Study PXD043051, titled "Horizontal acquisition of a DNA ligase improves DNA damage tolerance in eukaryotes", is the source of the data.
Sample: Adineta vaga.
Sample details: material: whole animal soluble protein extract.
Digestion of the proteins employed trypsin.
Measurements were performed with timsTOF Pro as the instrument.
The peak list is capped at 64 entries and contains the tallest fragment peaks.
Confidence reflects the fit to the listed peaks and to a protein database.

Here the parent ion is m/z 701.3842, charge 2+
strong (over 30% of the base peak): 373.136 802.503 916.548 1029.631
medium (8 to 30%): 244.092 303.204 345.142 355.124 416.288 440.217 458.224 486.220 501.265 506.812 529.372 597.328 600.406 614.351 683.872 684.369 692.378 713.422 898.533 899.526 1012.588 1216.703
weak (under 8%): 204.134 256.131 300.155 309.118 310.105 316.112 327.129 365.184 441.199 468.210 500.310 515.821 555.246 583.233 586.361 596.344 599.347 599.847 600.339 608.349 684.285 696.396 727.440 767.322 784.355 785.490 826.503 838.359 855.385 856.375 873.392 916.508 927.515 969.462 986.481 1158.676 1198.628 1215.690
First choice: GEGEINTTALLVGK (confidence 0.99)
PTMs: none; Mass error: +2.0 ppm; Bond coverage: 10 of 13; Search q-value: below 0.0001
Fragment matches: y2 at 204.134; b3 at 244.092; int. GEI at 300.155; y3 at 303.204; int. EGE at 316.112; a4 at 345.142; b4-H2O at 355.124; b4 at 373.136; y4 at 416.288; a5 at 458.224; b5-H2O at 468.210; b5 at 486.220; y10-NH3^2 at 506.812; y5 at 529.372; b6-NH3 at 583.233; y12-H2O^2 at 599.347; y12-H2O^2+i at 599.847; y6 at 600.406; y12^2 at 608.349; b7-NH3 at 684.285; precursor-H2O^2 at 692.378; b8-H2O at 784.355; y8 at 802.503; b9-H2O at 855.385; b9-NH3 at 856.375; b9 at 873.392; y9-H2O at 898.533; y9-NH3 at 899.526; y9 at 916.548; b10-NH3 at 969.462; b10 at 986.481; y10 at 1029.631; y11 at 1158.676; b12 at 1198.628; y12 at 1215.690